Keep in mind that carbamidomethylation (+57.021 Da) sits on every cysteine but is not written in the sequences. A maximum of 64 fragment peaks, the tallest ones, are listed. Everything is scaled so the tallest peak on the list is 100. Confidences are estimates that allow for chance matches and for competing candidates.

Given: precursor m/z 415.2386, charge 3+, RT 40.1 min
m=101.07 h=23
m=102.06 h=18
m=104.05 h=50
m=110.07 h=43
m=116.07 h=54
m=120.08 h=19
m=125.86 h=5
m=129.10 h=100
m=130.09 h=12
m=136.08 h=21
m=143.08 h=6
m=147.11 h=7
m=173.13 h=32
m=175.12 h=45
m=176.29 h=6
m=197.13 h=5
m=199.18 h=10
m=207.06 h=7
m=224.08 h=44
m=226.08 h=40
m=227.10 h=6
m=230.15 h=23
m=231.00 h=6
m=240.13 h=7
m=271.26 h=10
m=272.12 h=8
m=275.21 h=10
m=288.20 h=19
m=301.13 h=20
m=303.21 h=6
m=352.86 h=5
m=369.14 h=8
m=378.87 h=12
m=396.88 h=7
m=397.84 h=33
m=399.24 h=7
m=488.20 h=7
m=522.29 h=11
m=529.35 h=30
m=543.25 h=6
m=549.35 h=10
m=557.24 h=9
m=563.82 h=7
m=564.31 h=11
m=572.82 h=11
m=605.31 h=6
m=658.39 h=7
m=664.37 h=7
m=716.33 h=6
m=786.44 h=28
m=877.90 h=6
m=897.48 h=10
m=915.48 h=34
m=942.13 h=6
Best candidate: VTKEGAELQLR (high, 99%)
Modifications: none | Monoisotopic mass: 1242.6932 Da | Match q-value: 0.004 | From protein: Lysosomal alpha-glucosidase (Gaa, P70699) | Taxon: Mus musculus | Measured neutral mass: 1242.694 Da
Peak annotations:
- 175.12: y1
- 915.48: y8
- 173.13: a2
- 529.35: y4
- 786.44: y7
- 101.07: imm(Q)
- 288.20: y2
- 102.06: imm(E)
- 572.82: y10++
- 522.29: y9++
- 564.31: y10-NH3++
- 897.48: y8-H2O
- 658.39: y5
- 563.82: y10-H2O++
- 399.24: y3-NH3

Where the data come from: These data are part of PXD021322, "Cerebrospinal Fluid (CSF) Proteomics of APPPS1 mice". The sample was prepared from Mus musculus. Recorded for this sample: material: cerebrospinal fluid; time: adult. Digestion was done with trypsin. Instrument: Q Exactive (fragmentation by HCD).